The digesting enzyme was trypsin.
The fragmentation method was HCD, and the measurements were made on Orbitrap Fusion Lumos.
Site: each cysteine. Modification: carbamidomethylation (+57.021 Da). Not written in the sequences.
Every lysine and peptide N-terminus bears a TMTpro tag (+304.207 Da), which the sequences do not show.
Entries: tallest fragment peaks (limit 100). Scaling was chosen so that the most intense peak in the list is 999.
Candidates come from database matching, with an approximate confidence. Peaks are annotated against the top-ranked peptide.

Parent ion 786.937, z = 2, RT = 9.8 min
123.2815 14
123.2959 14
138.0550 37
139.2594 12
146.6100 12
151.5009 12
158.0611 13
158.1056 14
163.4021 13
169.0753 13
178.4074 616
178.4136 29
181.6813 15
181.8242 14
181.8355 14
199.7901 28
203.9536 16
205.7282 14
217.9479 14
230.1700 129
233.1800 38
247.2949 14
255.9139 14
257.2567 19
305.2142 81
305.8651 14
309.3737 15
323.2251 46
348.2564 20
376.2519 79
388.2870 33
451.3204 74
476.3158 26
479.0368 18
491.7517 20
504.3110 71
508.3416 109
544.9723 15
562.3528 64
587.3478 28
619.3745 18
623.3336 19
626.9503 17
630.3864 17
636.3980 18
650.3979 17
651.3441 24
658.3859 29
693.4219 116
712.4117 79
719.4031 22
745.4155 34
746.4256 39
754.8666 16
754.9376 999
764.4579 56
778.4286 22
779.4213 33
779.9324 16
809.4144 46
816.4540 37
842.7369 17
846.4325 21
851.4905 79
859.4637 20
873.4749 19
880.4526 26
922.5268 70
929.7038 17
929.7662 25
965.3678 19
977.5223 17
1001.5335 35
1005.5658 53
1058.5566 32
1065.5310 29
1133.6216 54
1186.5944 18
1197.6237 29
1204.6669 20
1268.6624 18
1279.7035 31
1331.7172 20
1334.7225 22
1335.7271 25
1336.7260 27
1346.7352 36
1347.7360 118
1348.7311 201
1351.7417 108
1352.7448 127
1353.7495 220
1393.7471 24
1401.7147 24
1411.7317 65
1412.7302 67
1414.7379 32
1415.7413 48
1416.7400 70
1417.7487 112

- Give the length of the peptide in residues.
  The peptide has 10 residues.

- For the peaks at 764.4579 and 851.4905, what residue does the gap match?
  Peak-to-peak difference 87.0326; matches serine (S), residue mass 87.0320.

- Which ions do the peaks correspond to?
  305.2142 [intact tag] | 348.2564 [a1] | 376.2519 [b1] | 451.3204 [y1] | 476.3158 [a2] | 504.3110 [b2] | 508.3416 [y2] | 587.3478 [b3-CH4SO] | 619.3745 [y3-NH3] | 636.3980 [y3] | 651.3441 [b3] | 658.3859 [b4-CH4SO] | 693.4219 [y4] | 745.4155 [b5-CH4SO] | 754.9376 [precursor-CH4SO++] | 764.4579 [y5] | 778.4286 [precursor-NH3++] | 809.4144 [b5] | 816.4540 [b6-CH4SO] | 851.4905 [y6] | 873.4749 [b7-CH4SO] | 880.4526 [b6] | 922.5268 [y7] | 1001.5335 [b8-CH4SO] | 1005.5658 [y8-CH4SO] | 1058.5566 [b9-CH4SO] | 1065.5310 [b8] | 1133.6216 [y9-CH4SO] | 1197.6237 [y9]

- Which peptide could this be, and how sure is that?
  1) AQM[+15.9949]ASAGQGK	0.99

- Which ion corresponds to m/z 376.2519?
  m/z 376.2519: b1, the first residue (A), charge 1+.

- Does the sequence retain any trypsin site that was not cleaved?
  Missed cleavages: none.

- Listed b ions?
  b1, b2, b3, b5, b6 and b8.